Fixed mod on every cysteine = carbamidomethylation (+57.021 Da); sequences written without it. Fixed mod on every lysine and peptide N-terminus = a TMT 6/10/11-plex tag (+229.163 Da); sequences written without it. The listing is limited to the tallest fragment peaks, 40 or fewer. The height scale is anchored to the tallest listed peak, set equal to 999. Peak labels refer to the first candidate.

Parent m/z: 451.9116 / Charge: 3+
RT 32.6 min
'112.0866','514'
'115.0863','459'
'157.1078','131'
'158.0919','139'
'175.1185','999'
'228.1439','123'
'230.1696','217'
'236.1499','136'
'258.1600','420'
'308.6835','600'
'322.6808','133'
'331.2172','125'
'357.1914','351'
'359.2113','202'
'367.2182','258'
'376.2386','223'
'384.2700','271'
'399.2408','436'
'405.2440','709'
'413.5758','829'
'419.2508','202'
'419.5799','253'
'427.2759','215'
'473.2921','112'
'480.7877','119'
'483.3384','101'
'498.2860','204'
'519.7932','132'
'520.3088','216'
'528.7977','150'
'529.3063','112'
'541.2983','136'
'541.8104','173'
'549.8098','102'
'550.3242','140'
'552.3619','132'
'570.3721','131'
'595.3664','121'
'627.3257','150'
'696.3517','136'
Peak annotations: 175.1185 y1 +R; 331.2172 y2 +R; 359.2113 b1 +E; 258.1600 b2++ +R; 322.6808 b3++ +E; 157.1078 y1-H2O; 158.0919 y1-NH3; 427.2759 y3-NH3; 498.2860 b2-NH3; 627.3257 b3-NH3; 357.1914 b4-H3PO4++; 419.2508 parent-H3PO4+++; 112.0866 immonium R-NH3; 230.1696 cleaved tag
Best hit: ERES[Phospho]VLRR
How sure: almost certain, 99%
PTMs: phosphorylation on S4 | Formula: C50[13C]4H98N18[15N]O19P | Monoisotopic mass: 1352.7129 Da | Precursor error: +0.1 ppm | Protein: Mitotic interactor and substrate of PLK1 (MISP, Q8IVT2) | Position in protein: 550-557 | Protein's organism: Homo sapiens | Neutral mass: 1352.713 Da

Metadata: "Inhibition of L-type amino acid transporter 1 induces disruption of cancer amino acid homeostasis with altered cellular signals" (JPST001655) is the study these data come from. Sample species: Homo sapiens. Experimental condition: material: biliary tract cancer cells; strain: KKU-100; time: 30 min; extract: Fe(III)-IMAC phosphopeptide enrichment. The protein sample was treated with trypsin for digestion. MS instrument: Q Exactive.